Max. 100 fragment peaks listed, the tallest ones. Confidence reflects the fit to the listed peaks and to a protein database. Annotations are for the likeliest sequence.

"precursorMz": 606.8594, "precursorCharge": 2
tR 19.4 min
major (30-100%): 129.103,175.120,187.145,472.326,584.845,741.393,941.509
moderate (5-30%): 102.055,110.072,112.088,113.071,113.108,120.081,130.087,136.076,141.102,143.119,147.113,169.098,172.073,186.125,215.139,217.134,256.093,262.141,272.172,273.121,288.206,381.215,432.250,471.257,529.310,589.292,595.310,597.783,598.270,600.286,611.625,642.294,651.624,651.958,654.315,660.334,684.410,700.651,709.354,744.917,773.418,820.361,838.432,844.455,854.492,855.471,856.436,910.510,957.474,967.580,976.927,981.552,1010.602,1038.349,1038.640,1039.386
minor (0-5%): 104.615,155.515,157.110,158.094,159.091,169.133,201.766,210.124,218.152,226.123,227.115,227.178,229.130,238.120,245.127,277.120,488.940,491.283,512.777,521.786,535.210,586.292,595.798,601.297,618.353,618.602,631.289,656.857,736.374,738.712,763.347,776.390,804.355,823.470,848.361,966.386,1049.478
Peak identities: 112.088 is R-NH3 immonium; 157.110 is y(1)-H2O; 158.094 is y(1)-NH3; 175.120 is y(1); 187.145 is a(2); 215.139 is b(2); 229.130 is y(2)-NH3; 472.326 is y(4); 491.283 is y(9)-NH3^2+; 529.310 is b(5); 684.410 is y(6); 741.393 is b(7); 910.510 is y(8)-NH3; 981.552 is y(9)-NH3
Call: TLASRPDLLAR
Match probability: 0.90
Could also be: none
Modifications: none
Theoretical neutral mass: 1211.6986 Da
Precursor error: +4.6 ppm
Share of listed intensity explained: 25%
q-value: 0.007
Protein: tRNA (guanine-N(1)-)-methyltransferase (trmD, A0A1M6KUN3)

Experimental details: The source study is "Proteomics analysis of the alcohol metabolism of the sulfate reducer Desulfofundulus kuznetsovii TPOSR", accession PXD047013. Taxonomy: Desulfofundulus sp. TPOSR. Enzyme: trypsin. Instrument and fragmentation method: Orbitrap Exploris 480, HCD.